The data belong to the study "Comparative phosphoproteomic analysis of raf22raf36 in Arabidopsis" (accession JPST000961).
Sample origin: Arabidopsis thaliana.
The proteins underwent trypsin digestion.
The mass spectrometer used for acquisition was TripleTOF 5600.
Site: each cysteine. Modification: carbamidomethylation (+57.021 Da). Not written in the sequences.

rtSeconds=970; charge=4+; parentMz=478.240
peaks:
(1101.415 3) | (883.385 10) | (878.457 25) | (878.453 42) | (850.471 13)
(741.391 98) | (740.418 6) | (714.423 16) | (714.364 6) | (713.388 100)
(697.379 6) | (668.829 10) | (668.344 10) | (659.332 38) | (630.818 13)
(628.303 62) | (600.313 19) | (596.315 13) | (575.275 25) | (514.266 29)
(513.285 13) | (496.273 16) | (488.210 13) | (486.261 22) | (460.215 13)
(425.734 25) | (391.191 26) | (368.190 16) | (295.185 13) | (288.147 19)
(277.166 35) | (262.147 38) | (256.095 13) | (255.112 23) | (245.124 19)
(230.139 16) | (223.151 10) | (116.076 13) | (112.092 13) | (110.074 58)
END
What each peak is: y2 +SR = 262.15, y3 +E = 391.19, y5 +PS = 575.28, y5^2+ = 288.15, y9^2+ = 460.22, b4 = 514.27, b5 +N = 628.30, b6 +I = 741.39, b7 +H = 878.45, b8^2+ +I = 496.27, b10^2+ +AE = 596.32, b12^2+ +SG = 668.34, y2-NH3 = 245.12, b2-NH3 = 255.11, b3-NH3 = 368.19, b11-H2O^2+ = 630.82, b12-H2O^2+ = 659.33, a5 = 600.31, internal-RLEN = 513.29, imm(H) = 110.07
Possible peptides:
1) DRLENIHIAESGPSESR [almost certain]
Elemental formula: C78H128N26O30; Calculated monoisotopic mass: 1908.9290 Da; Matched intensity: 62%; Bonds covered: 9 of 16; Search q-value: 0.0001; Residues the ladder does not order: D1-E4, A9-E10, S11-G12, P13-S14, S16-R17